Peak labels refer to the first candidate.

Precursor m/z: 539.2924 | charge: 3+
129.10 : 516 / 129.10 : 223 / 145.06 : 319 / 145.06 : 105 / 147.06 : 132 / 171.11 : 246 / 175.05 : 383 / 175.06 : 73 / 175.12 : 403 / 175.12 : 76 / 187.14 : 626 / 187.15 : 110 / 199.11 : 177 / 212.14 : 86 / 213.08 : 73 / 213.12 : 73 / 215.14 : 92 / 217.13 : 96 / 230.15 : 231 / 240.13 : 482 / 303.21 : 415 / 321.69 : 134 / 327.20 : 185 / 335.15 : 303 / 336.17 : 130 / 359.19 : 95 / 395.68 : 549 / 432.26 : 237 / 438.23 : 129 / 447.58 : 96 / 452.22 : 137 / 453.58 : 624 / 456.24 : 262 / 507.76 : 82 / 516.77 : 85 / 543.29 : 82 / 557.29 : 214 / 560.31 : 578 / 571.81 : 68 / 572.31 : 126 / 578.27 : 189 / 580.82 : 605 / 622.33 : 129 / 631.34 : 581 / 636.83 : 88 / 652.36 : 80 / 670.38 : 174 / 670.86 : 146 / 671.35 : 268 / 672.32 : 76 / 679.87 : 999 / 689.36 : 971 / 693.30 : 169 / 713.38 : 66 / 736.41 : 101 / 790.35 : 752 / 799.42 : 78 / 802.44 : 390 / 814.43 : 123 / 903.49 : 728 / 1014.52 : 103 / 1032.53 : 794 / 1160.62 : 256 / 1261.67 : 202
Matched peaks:
* 679.87 = y11++
* 689.36 = y5
* 1032.53 = y8
* 903.49 = y7
* 187.14 = internal TI-CO
* 453.58 = y11+++
* 580.82 = y9++
* 631.34 = y10++
* 560.31 = y4
* 240.13 = b2-H2O
* 303.21 = y2
* 175.12 = y1
* 802.44 = y6
* 145.06 = b1
* 671.35 = y5-H2O
* 456.24 = b4
* 1160.62 = y9
* 432.26 = y3
* 230.15 = a2
* 557.29 = internal PTKET
* 1261.67 = y10
* 327.20 = a3
* 199.11 = internal PT
* 670.38 = internal PTKETI
* 670.86 = y11-H2O++
* 336.17 = y5-H2O++
* 438.23 = b4-H2O
* 622.33 = y10-H2O++
* 572.31 = y9-NH3++
* 814.43 = b7
* 1014.52 = y8-H2O
* 736.41 = y12++
* 359.19 = internal TKE
* 215.14 = internal TI
* 516.77 = y8++
* 507.76 = y8-H2O++
* 543.29 = y4-NH3
* 672.32 = y5-NH3
* 571.81 = y9-H2O++
* 713.38 = b6
Shortlist:
1) (+43.01)-TLPTKETIEQEKR | 99%
PTMs: carbamylation on the N-terminus
Monoisotopic mass: 1614.8577 Da
Precursor error: -1.4 ppm
Matched intensity: 72%
Cleavages seen: 12 of 12
Protein: Thymosin beta-10 (TMSB10, P63313)
Organism: Homo sapiens

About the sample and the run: The biological source of the sample is Homo sapiens. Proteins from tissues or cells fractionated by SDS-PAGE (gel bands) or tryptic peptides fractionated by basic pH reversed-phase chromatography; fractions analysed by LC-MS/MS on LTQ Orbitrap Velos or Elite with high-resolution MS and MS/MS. Sample conditions: clinical group: histologically normal; time: fetal; material: testis; extract: basic reversed-phase peptide fractionation; method: basic reversed-phase fractionation, LTQ Orbitrap Elite; fraction: 10. Fragmentation = HCD.